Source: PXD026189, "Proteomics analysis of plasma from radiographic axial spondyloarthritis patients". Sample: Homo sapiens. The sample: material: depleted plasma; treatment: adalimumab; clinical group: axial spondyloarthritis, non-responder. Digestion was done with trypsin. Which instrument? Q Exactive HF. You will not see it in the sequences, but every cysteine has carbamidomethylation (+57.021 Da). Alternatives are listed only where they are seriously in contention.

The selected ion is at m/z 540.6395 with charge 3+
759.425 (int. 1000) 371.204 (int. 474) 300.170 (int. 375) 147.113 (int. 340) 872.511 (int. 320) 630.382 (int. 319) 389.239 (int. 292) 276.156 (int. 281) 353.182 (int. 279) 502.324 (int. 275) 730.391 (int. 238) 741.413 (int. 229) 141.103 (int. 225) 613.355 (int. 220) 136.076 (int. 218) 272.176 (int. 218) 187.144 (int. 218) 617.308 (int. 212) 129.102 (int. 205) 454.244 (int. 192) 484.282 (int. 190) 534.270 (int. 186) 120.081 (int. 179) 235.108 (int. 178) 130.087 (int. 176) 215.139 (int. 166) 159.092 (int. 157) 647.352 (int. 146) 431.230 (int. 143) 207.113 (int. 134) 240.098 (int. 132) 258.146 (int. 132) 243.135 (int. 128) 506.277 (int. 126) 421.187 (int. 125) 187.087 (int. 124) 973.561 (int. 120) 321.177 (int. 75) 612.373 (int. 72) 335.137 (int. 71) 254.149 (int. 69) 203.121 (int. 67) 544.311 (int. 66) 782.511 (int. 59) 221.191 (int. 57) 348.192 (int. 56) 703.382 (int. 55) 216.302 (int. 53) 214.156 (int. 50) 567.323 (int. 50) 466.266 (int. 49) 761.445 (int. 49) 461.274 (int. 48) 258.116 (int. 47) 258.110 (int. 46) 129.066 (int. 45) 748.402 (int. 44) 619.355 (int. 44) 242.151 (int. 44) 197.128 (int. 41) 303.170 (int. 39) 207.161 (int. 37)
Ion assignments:
* 147.11 = y1
* 276.16 = y2
* 389.24 = y3
* 502.32 = y4
* 630.38 = y5
* 759.43 = y6
* 872.51 = y7
* 973.56 = y8
* 300.17 = b2
* 371.20 = b3
* 534.27 = b4
* 647.35 = b5
* 748.40 = b6
* 129.10 = y1-H2O
* 130.09 = y1-NH3
* 258.15 = y2-H2O
* 612.37 = y5-H2O
* 613.36 = y5-NH3
* 741.41 = y6-H2O
* 730.39 = b6-H2O
* 272.18 = a2
* 506.28 = a4
* 187.14 = int LT-CO
* 197.13 = int LT-H2O
* 207.11 = int AY-CO
* 214.16 = int QL-CO
* 215.14 = int LT
* 235.11 = int AY
* 240.10 = int EQ-H2O
* 242.15 = int QL
* 243.14 = int IE
* 258.11 = int EQ
* 348.19 = int AYL
* 421.19 = int WAY
* 136.08 = immonium Y
* 159.09 = immonium W
Candidate sequences:
1) LWAYLTIEQLLEK, secure, 99%
Elemental formula: C78H122N16O21; Error: -0.2 ppm; Share of listed intensity explained: 75%; Bonds covered: 11 of 12